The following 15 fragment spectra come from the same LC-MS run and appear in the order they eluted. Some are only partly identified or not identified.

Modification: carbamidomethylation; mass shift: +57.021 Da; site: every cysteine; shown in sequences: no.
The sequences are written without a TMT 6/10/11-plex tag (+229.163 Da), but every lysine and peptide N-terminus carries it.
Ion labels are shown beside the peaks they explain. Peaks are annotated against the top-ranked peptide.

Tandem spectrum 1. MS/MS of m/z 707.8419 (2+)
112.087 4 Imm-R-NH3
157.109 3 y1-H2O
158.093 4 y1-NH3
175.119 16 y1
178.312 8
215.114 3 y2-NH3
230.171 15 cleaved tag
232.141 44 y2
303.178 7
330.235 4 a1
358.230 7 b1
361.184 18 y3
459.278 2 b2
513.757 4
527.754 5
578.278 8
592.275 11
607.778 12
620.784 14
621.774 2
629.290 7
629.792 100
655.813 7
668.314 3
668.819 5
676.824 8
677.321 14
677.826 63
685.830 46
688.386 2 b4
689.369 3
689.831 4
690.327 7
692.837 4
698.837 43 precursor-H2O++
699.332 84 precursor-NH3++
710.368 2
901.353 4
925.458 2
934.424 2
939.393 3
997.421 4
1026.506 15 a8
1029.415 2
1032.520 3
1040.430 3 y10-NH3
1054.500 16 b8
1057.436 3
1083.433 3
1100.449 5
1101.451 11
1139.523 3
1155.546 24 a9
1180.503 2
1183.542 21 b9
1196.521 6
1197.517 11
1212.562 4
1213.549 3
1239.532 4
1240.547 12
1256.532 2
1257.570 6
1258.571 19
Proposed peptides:
- QTTQASGEEGR with a sodium ion in place of a proton (+21.982 Da); the site is not settled | 0.90

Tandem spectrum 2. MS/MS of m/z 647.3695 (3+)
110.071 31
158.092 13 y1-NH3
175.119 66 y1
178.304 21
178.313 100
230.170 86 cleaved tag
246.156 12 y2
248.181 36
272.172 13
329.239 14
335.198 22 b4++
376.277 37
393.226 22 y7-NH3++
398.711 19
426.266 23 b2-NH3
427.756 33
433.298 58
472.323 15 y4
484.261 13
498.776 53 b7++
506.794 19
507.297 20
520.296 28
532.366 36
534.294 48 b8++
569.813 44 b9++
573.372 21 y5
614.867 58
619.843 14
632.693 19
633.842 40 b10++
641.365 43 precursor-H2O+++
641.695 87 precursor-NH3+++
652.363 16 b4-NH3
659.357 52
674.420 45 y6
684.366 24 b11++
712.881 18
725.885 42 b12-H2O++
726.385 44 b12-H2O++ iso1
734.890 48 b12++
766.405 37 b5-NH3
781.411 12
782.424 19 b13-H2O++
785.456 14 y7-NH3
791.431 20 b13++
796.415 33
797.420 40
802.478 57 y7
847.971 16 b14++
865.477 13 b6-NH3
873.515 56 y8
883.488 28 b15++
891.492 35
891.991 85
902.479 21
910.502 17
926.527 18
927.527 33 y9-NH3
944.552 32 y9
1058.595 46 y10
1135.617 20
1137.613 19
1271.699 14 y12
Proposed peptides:
- GRPENVNAAQTTLLAR | 0.99

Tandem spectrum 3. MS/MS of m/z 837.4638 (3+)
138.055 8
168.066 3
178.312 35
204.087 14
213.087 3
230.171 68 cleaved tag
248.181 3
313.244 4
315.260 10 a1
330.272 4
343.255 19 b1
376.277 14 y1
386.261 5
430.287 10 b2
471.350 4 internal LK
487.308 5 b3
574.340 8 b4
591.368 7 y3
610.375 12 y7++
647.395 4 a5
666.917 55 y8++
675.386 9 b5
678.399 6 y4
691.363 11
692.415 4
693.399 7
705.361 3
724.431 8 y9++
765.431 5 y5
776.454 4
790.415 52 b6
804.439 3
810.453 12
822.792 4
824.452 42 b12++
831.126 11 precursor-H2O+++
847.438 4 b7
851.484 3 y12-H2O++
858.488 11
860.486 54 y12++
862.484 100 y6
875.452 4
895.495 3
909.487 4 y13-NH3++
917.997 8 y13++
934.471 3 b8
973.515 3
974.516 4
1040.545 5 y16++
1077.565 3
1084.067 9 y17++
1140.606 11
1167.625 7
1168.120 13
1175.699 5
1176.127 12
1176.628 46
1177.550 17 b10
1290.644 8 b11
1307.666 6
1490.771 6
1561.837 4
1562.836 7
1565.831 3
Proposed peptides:
- LSGSTN(deam)GSQDLKPSSSQK via the M+1 peak | 0.90

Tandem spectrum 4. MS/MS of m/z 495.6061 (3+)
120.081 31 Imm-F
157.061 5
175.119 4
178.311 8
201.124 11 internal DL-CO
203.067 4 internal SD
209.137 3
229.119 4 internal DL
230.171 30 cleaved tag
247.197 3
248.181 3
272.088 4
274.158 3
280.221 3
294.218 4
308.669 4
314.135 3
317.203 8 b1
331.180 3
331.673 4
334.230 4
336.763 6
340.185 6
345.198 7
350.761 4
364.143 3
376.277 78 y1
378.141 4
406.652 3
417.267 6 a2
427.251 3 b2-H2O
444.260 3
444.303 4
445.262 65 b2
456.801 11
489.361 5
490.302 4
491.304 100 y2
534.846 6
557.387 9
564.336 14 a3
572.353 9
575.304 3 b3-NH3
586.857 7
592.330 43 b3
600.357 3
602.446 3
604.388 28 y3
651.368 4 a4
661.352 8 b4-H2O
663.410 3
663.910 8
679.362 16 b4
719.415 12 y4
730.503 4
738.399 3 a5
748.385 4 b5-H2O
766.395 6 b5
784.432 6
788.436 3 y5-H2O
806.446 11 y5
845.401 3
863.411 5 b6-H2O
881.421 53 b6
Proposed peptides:
- SQFSSDLDK | 0.99

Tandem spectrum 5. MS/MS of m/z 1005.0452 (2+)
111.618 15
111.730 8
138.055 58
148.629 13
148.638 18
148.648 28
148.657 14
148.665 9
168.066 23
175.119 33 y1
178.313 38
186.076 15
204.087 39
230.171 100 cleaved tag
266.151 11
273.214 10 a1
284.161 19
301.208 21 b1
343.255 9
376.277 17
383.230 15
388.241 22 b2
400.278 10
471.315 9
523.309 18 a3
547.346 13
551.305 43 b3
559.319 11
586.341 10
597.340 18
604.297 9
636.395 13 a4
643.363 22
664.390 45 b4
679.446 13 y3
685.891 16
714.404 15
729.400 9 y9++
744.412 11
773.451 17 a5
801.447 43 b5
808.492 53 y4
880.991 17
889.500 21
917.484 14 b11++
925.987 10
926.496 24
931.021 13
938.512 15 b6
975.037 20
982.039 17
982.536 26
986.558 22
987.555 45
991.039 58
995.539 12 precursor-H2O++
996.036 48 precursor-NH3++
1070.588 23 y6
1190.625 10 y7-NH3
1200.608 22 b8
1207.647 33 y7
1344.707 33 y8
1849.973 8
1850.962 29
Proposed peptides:
- ASYLHHFDEFKR via the M+1 peak | 0.99

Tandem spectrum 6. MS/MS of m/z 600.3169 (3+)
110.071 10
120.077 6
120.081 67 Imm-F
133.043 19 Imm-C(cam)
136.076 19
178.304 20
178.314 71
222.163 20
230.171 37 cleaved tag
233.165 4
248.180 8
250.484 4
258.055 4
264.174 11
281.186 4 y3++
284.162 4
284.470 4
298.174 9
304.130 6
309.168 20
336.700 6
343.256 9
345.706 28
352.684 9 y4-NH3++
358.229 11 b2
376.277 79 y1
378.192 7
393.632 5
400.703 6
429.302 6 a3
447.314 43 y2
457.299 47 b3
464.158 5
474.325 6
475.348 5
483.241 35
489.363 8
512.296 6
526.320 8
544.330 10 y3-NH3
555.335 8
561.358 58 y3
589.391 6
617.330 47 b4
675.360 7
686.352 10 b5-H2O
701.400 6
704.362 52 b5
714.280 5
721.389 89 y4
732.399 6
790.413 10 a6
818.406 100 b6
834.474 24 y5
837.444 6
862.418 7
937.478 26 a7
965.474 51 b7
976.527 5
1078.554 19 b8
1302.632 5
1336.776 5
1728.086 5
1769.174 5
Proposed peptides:
- AGVCSNFLCNAK | 0.99

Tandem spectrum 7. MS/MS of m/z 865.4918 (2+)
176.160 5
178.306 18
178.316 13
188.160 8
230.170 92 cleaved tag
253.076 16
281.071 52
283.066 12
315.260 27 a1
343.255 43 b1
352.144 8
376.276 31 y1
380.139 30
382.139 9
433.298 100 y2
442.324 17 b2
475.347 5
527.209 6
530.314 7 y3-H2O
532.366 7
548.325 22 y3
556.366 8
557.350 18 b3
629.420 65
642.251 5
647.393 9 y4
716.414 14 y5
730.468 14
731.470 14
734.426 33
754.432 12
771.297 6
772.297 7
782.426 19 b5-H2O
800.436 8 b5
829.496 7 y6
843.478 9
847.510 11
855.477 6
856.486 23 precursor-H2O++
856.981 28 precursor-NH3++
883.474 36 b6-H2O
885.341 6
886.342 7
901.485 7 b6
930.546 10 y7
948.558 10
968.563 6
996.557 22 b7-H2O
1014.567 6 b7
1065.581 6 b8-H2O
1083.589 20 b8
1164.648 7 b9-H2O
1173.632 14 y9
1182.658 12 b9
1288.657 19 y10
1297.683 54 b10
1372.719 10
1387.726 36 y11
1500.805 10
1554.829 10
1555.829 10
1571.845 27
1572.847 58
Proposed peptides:
- IVDNETIS(-h2o)VDGK | 0.60
- IVDNE(-h2o)TISVDGK | 0.20
- IVDNET(-h2o)ISVDGK | 0.10
The fragments leave the site open.

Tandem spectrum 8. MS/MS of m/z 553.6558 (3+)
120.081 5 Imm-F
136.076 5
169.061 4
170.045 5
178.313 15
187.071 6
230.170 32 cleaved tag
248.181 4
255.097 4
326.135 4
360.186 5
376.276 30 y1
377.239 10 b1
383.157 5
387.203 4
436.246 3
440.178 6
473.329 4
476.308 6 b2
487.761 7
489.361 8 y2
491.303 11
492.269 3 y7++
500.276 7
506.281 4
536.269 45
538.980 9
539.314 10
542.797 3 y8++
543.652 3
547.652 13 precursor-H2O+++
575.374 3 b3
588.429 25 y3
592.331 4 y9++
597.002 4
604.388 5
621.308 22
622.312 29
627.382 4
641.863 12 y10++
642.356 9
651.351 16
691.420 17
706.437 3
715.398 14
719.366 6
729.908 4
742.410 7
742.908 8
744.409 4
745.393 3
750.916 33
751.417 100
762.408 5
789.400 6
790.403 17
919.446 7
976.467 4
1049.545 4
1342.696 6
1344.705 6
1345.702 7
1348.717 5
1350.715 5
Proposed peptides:
- FVVTSNGDVLK plus a sodium ion in place of a proton (+21.982 Da), site not determined | 0.90

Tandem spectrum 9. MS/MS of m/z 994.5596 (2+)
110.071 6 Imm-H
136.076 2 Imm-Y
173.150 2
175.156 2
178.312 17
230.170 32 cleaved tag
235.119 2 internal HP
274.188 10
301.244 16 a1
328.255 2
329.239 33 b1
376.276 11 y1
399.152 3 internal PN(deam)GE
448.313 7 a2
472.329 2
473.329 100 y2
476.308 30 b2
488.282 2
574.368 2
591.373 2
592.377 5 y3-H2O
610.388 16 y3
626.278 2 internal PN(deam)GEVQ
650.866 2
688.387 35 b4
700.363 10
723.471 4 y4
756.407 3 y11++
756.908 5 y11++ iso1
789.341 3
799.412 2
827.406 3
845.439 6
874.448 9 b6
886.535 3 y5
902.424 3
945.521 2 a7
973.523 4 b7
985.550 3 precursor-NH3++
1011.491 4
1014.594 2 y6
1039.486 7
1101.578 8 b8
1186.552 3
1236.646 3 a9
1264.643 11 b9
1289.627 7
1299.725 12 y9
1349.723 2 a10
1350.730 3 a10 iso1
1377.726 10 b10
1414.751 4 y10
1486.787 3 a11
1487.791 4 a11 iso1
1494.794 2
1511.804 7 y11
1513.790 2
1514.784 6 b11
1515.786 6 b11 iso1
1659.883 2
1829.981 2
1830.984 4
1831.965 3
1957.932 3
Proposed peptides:
- VFPN(deam)GEVQYLHPK via the M+1 peak | 0.90

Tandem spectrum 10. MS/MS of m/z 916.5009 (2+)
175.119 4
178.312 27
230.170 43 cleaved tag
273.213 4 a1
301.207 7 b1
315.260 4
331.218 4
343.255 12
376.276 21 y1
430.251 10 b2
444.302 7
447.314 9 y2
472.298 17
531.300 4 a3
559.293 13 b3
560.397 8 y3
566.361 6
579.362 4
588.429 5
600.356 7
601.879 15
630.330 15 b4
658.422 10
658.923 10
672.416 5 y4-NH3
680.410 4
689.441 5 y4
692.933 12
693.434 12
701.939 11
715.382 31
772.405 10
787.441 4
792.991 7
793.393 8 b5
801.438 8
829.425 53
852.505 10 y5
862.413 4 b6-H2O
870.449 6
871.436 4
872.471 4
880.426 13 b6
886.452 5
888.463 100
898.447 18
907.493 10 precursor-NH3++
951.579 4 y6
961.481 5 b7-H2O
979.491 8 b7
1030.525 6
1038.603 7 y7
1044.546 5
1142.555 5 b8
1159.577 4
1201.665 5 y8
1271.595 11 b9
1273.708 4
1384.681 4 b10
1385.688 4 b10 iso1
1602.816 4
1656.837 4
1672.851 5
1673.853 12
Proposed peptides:
- AEEAYSVYELAK via the M+1 peak | 0.99

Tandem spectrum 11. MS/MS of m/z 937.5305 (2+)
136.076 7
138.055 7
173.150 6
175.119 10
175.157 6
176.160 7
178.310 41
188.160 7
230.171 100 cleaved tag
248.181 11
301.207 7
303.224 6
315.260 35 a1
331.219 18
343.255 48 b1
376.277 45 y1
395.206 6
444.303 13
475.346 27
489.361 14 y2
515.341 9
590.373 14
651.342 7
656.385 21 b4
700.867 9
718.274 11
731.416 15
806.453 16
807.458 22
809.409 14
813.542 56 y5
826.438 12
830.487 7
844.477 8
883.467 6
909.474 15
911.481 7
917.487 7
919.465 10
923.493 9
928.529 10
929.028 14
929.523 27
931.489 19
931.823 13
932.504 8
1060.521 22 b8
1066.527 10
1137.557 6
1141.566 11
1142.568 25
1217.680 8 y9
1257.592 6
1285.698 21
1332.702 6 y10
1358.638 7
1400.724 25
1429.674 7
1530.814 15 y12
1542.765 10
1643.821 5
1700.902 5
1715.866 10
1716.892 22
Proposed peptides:
- LPTDGTMDPNILK via the M+1 peak | 0.99

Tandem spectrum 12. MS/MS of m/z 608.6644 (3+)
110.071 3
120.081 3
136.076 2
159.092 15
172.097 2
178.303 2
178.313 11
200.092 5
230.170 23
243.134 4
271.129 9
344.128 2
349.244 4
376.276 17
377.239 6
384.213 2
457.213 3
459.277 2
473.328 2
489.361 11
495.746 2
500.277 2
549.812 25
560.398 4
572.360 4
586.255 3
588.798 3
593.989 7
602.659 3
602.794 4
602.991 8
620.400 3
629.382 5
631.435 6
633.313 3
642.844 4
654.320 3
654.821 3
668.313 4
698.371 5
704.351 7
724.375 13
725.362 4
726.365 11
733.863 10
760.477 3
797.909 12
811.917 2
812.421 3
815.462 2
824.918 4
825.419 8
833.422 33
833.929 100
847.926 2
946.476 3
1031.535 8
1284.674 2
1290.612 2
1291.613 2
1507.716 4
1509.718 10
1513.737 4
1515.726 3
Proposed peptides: unassigned

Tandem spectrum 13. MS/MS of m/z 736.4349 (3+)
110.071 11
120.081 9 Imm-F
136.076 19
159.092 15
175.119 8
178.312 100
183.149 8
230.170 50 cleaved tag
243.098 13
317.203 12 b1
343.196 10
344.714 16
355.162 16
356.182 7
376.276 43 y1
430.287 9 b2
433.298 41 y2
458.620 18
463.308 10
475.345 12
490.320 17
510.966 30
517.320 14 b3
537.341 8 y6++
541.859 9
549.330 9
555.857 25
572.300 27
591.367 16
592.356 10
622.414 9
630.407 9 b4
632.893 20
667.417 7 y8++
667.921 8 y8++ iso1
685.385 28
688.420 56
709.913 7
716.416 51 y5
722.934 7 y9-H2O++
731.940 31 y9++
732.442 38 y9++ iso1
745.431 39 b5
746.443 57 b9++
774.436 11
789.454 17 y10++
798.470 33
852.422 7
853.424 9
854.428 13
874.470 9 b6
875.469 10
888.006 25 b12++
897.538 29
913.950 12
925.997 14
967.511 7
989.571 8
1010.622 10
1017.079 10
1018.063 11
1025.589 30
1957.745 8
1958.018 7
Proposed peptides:
- SLSIN(deam)EFLKPADGK | 0.99

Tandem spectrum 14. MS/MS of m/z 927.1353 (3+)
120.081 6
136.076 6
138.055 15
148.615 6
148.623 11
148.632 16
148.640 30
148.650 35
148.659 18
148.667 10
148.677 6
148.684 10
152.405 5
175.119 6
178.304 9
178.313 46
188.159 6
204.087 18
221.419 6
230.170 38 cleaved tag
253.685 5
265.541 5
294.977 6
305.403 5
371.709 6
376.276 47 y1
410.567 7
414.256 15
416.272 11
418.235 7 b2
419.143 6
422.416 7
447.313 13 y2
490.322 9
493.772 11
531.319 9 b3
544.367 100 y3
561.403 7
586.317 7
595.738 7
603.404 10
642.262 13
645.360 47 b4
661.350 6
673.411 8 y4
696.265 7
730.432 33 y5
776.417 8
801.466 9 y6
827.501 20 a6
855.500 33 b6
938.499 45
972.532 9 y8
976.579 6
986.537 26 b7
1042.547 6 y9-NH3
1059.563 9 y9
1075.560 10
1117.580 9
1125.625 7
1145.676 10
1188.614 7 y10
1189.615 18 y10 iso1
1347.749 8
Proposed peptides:
- MGINPIMM(ox)SAGELESGNAGEPAK via the M+1 peak | 0.99

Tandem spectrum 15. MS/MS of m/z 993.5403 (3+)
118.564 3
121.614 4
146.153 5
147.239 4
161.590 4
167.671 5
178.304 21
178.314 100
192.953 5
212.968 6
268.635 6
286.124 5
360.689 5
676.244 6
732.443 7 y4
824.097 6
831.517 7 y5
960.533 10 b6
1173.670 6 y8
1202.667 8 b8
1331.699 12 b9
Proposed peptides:
- FQNLLDLEEPTFQNEVVENLK via the M+1 peak | 0.90

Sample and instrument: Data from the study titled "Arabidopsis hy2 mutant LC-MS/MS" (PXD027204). The analysed material came from Arabidopsis thaliana. Sample conditions: strain: Col-4; material: seedlings; genotype: wild type; medium: half-strength Murashige and Skoog, 1% sucrose, agar; fraction: 5. Protein cleavage by trypsin. Fragmentation was carried out by HCD, with Orbitrap Fusion Lumos as the instrument.